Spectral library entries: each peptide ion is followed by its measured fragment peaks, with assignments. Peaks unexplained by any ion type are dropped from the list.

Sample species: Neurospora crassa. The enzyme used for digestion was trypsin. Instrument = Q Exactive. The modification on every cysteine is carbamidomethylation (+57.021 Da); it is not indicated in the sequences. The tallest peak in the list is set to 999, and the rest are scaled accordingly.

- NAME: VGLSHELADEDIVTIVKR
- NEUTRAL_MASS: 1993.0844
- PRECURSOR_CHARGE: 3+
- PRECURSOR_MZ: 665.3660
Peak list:
102.056 132 <E immonium>
110.072 449 <H immonium>
112.088 92 <R-NH3 immonium>
129.103 942 <a2>
158.093 143 <y1-NH3>
175.120 999 <y1>
358.247 98 <y6^2>
402.283 239 <y3>
515.368 313 <y4>
616.418 993 <y5>
623.316 199 <b6>
715.486 662 <y6>
736.404 145 <b7>
807.439 114 <b8>
828.565 109 <y7>
922.466 127 <b9>
1166.537 360 <b11>
//
Est. probability: 0.99